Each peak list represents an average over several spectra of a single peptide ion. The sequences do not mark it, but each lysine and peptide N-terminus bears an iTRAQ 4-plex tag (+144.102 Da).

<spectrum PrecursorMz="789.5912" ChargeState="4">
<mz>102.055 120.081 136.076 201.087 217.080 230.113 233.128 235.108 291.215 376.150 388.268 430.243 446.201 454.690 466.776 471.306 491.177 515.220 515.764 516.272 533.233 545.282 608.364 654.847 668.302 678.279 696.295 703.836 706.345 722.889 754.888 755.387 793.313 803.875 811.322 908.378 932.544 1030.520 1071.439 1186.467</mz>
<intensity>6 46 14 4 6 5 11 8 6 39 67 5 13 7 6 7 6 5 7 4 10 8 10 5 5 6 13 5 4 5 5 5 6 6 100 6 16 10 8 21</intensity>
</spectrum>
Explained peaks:
- 102.055: E immonium
- 120.081: F immonium
- 136.076: Y immonium
- 201.087: internal EA
- 217.080: internal ES
- 230.113: internal TQ
- 235.108: internal FS
- 291.215: y1
- 376.150: internal YDP
- 388.268: y2
- 446.201: b3
- 466.776: y7-H3PO4++
- 471.306: y3-H3PO4
- 491.177: internal DPYD
- 515.220: b4-H2O
- 515.764: y7++
- 516.272: y7++ 13C
- 533.233: b4
- 608.364: y4-H3PO4
- 654.847: y10-H3PO4++
- 668.302: a5
- 678.279: b5-H2O
- 696.295: b5
- 703.836: y10++
- 706.345: y4
- 754.888: y12-H3PO4++
- 755.387: y12-H3PO4++ 13C
- 793.313: b6-H2O
- 803.875: y12++
- 811.322: b6
- 908.378: b7
- 932.544: y7-H3PO4
- 1030.520: y7
- 1071.439: b8
- 1186.467: b9
Sequences that fit:
- DGESYDPYDFSEAETQM(ox)PQVHT(ph)PK [99%]
Mods: oxidation on M17 and phosphorylation on T22; Chemical formula: C128[13C]6H196N31[15N]2O51PS; Calculated monoisotopic mass: 3154.3358 Da; Intensity explained: 93%; Protein match: DNA replication licensing factor MCM3 (Mcm3, P25206); Residues: 698-721; Stretches of unproven order: D1-E3, F10-E12, A13-E14, T15-M17, P18-V20, H21-T22

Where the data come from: The sample was taken from Mus musculus. Acquired with HCD fragmentation.